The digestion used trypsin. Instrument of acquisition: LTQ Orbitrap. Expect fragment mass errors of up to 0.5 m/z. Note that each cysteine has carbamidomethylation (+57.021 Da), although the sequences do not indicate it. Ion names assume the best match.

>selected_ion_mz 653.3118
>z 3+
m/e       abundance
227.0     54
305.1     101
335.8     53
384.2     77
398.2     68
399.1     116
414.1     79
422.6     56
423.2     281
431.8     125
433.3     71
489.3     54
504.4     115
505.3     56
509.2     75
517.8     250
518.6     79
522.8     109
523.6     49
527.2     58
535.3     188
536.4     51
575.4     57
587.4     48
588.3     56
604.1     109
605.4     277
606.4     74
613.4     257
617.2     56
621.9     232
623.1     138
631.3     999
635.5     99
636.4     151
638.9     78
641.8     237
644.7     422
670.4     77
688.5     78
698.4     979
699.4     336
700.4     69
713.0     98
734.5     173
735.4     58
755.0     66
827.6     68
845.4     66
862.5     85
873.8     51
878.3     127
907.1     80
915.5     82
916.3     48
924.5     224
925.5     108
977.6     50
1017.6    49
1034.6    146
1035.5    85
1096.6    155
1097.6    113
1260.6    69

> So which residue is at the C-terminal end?
That is lysine (K).

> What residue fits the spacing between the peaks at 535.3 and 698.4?
The separation is 163.1, consistent with tyrosine (Y) at residue mass 163.1.

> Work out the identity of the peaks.
y3 305.1
y4 433.3
y5 504.4
y6 605.4
y7 734.5
y8 862.5
y8^2 431.8
y9 977.6
y9^2 489.3
y10 1034.6
y10^2 517.8
y12 1260.6
y12^2 631.3
b5 535.3
b6 698.4
b7^2 398.2
b8 924.5
b10 1096.6
b15^2 827.6
b16^2 878.3
y6-H2O 587.4
y6-NH3 588.3
y8-NH3 845.4
y12-H2O^2 621.9
b5 M+1 536.4
y6 M+1 606.4
b6 M+1 699.4
y7 M+1 735.4
b8 M+1 925.5
y10 M+1 1035.5
b10 M+1 1097.6

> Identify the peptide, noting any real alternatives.
- GRSSFYPEGDQETAKTGK, probability 99%

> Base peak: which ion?
The ion y12^2 gives the peak at m/z 631.3; it corresponds to the last 12 residues (PEGDQETAKTGK), charge 2+.

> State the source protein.
Bcl-2-associated transcription factor 1 (Bclaf1, Q8K019), residues 316 to 333.